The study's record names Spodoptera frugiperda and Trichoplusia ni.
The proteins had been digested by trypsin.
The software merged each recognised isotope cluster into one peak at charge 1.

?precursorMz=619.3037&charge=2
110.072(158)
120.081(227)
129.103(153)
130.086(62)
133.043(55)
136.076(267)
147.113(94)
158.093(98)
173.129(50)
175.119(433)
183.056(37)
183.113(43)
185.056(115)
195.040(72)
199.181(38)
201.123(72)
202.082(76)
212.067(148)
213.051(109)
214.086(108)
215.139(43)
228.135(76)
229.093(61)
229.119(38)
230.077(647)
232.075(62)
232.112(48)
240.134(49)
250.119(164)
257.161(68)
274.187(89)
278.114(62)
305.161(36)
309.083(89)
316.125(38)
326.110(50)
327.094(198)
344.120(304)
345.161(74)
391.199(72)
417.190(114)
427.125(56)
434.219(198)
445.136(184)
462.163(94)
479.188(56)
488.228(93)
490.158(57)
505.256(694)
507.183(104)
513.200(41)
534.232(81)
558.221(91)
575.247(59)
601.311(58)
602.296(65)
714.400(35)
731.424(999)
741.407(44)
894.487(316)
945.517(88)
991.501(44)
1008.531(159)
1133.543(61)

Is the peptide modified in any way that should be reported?
Yes, record carbamidomethylation on C8.

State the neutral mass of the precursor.
It is 1236.593 Da, since (m/z − 1.00728) × 2 gives that value.

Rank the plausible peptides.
{"DNNYLLAC(cam)VR": 0.99}

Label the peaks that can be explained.
133.043: imm C(cam), 136.076: imm Y, 158.093: y1-NH3, 175.119: y1, 202.082: a2, 212.067: b2-H2O, 213.051: b2-NH3, 229.093: internal-NN, 230.077: b2, 232.075: internal-AC(cam), 250.119: internal-NY-CO, 257.161: y2-NH3, 274.187: y2, 278.114: internal-NY, 316.125: a3, 326.110: b3-H2O, 327.094: b3-NH3, 344.120: b3, 345.161: internal-LAC(cam), 391.199: internal-NYL, 417.190: y3-NH3, 434.219: y3, 479.188: a4, 488.228: y4-NH3, 490.158: b4-NH3, 505.256: y4, 507.183: b4, 601.311: y5-NH3, 714.400: y6-NH3, 731.424: y6, 894.487: y7, 991.501: y8-NH3, 1008.531: y8